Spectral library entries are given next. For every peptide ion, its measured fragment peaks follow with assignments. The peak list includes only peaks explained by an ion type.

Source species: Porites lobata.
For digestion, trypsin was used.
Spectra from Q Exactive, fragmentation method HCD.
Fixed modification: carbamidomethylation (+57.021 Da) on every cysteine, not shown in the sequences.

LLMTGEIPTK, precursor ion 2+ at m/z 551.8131
84.045 3 Imm-E-H2O
84.081 3 Imm-K-NH3
86.097 100 Imm-L/I
102.056 1 Imm-E
104.053 13 Imm-M
129.102 5 y1-H2O
130.086 3 y1-NH3
147.113 7 y1
171.113 4 internal PT-CO
183.149 3 internal IP-CO
199.108 3 internal PT
199.180 66 a2
205.101 3 internal MT-CO
211.144 2 internal IP
217.137 4 internal LM-CO
227.175 38 b2
233.095 5 internal MT
245.132 2 internal LM
248.160 3 y2
288.118 2 internal TGE
300.155 1 internal GEI
327.202 4 y3-H2O
345.213 44 y3
401.203 2 internal TGEI
419.160 3 internal MTGE
429.723 2 y8-H2O^2+
458.296 6 y4
644.362 12 y6
727.397 2 y7-H2O
745.409 19 y7
858.436 4 y8-H2O
876.449 23 y8
Confidence: near certain, 99%

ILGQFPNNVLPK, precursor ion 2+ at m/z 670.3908
101.071 18 Imm-Q
120.081 38 Imm-F
129.102 21 y1-H2O
130.086 7 y1-NH3
147.113 18 y1
199.180 100 a2
226.155 10 y2-H2O
227.175 57 b2
244.166 55 y2
284.197 7 b3
299.172 20 internal LGQ
326.146 6 internal PNN
333.155 10 internal GQF
357.249 10 y3
391.232 5 y7^2+
412.255 7 b4
425.215 10 internal PNNV
464.765 8 y8^2+
538.299 16 internal PNNVL
781.457 64 y7
928.526 33 y8
1113.607 36 y10
Confidence: near certain, 99%

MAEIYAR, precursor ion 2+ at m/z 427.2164
84.045 12 Imm-E-H2O
86.097 45 Imm-L/I
102.055 35 Imm-E
104.053 100 Imm-M
112.087 2 Imm-R-NH3
136.076 17 Imm-Y
158.093 3 y1-NH3
173.092 4 internal AE-CO
175.090 69 a2
175.119 24 y1
201.087 24 internal AE
203.085 34 b2
207.113 1 internal YA-CO
215.139 11 internal EI-CO
229.130 4 y2-NH3
235.108 1 internal YA
243.134 1 internal EI
246.156 9 y2
314.171 1 internal AEI
332.127 9 b3
392.193 4 y3-NH3
409.219 29 y3
522.303 24 y4
633.335 4 y5-H2O
651.345 29 y5
722.383 16 y6
Confidence: near certain, 99%

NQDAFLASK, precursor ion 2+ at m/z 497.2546
84.045 9 Imm-Q-NH3
84.081 17 Imm-K-NH3
86.097 100 Imm-L/I
87.056 16 a1
88.040 12 Imm-D
101.071 7 Imm-Q
120.081 26 Imm-F
129.102 46 y1-H2O
130.086 10 y1-NH3
147.113 24 y1
201.124 7 y4-NH3^2+
216.134 4 y2-H2O
226.082 11 b2-NH3
234.145 13 y2
243.109 6 b2
287.171 2 y3-H2O
305.182 22 y3
334.140 2 internal DAF
418.266 9 y4
431.226 7 y8-H2O^2+
447.225 2 internal DAFL
565.333 7 y5
636.373 8 y6
751.399 13 y7
Confidence: near certain, 99%

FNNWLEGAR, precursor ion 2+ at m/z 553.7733
84.045 6 Imm-E-H2O
86.097 46 Imm-L/I
87.056 3 Imm-N
102.055 3 Imm-E
120.081 100 Imm-F
159.092 26 Imm-W
175.119 11 y1
234.124 3 a2
244.108 5 b2-H2O
245.092 7 b2-NH3
246.156 4 y2
262.118 13 b2
286.154 2 y3-NH3
303.177 14 y3
376.163 4 b3
414.208 3 y4-H2O
432.220 14 y4
545.260 3 precursor-NH3^2+
545.303 22 y5
731.382 10 y6
845.425 12 y7
959.467 2 y8
Confidence: near certain, 99%